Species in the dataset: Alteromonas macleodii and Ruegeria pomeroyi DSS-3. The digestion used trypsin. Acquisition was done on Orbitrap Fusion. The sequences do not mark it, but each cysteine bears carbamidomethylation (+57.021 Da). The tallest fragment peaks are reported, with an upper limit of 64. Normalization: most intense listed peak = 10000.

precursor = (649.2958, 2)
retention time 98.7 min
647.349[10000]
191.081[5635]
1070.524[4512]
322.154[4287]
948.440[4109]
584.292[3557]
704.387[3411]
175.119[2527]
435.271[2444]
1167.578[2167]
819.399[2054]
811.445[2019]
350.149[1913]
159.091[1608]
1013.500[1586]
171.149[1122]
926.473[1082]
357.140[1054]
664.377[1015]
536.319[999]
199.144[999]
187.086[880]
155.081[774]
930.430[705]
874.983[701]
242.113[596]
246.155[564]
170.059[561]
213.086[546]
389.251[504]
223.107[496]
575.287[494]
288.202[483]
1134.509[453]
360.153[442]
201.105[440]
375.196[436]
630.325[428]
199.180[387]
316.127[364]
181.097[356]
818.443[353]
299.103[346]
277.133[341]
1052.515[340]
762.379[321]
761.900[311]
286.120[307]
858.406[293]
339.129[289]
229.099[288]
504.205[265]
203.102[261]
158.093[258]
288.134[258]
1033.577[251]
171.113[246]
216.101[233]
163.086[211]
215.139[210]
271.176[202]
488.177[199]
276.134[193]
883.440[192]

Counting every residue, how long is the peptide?
Peptide length = 10 residues.

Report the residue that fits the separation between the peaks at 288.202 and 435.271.
A gap of 147.069 fits phenylalanine (F), residue mass 147.068.

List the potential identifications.
YWEGDPDFLR (secure)

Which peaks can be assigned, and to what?
175.12: y1
288.20: y2
435.27: y3
647.35: y5
762.38: y6
819.40: y7
948.44: y8
1134.51: y9
350.15: b2
158.09: y1-17
271.18: y2-17
630.33: y5-17
930.43: y8-18
322.15: a2
213.09: internal DP
288.13: internal WE-28
316.13: internal WE
360.15: internal PDF
159.09: imm W
Probable co-eluting peptide: MPGSDFQFTIR (2+), giving b2 229.10, b3 286.12, y3 389.25, b5 488.18, y4 536.32, y5 664.38, y6 811.45, y7 926.47, y8 1013.50, y9 1070.52, y10 1167.58